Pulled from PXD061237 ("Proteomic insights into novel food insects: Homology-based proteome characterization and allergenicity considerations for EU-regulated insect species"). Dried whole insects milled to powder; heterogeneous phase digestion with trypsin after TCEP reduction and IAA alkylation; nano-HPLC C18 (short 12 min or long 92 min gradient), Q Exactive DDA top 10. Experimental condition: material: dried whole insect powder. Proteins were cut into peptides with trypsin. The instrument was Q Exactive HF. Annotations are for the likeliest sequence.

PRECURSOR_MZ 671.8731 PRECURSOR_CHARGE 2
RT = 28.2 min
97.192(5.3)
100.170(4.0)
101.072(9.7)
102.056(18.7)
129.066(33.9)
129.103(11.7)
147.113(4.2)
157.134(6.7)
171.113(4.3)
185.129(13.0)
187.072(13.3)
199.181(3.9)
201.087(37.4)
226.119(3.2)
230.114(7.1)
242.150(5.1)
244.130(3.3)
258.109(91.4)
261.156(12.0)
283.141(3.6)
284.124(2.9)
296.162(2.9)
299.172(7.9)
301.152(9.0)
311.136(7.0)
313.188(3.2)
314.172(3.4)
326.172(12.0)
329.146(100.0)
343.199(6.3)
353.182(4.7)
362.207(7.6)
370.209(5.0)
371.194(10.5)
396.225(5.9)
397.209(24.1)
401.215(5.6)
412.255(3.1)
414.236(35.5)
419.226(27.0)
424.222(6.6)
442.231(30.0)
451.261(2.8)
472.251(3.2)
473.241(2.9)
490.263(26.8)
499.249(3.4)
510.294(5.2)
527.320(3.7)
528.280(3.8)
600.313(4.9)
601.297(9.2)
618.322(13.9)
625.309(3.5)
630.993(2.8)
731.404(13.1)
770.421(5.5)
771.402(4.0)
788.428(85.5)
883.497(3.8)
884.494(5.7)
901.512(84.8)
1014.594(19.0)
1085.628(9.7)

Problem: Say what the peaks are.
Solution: 329.146 -> b(4) | 258.109 -> b(3) | 788.428 -> y(8) | 901.512 -> y(9) | 201.087 -> internal EA | 414.236 -> a(5) | 129.066 -> b(2) | 442.231 -> b(5) | 419.226 -> y(4) | 490.263 -> y(5) | 1014.594 -> y(10) | 102.056 -> immonium E | 618.322 -> y(6) | 187.072 -> internal GE | 731.404 -> y(7) | 185.129 -> internal AI | 261.156 -> y(2) | 129.103 -> y(1)-H2O | 371.194 -> internal GEAI | 1085.628 -> y(11) | 101.072 -> a(2) | 601.297 -> y(6)-NH3 | 301.152 -> a(4) | 299.172 -> internal GLQ | 362.207 -> y(3) | 230.114 -> a(3) | 311.136 -> b(4)-H2O | 157.134 -> internal AI-CO | 424.222 -> b(5)-H2O | 401.215 -> y(4)-H2O | 770.421 -> y(8)-H2O | 242.150 -> internal LQ | 370.209 -> internal GLQA | 600.313 -> y(6)-H2O | 171.113 -> internal IG | 147.113 -> y(1) | 771.402 -> y(8)-NH3 | 883.497 -> y(9)-H2O | 314.172 -> internal EAI | 244.130 -> y(2)-NH3 | 313.188 -> internal LQA | 472.251 -> y(5)-H2O | 412.255 -> internal IGLQ | 296.162 -> internal EAI-H2O | 473.241 -> y(5)-NH3 | 451.261 -> y(9)++

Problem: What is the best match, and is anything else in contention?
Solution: AGEAIIGLQAGTNK
Match probability: 0.99
Runners-up: none found

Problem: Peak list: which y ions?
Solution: y1, y2, y3, y4, y5, y6, y7, y8, y9, y10 and y11.

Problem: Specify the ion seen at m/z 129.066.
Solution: Peak m/z 129.066 -> b(2): the first 2 residues (AG), charge 1+.

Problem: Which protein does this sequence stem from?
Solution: Transgelin (GEV33_003477, A0A8J6HR99, Tenebrio molitor), residues 148 to 161.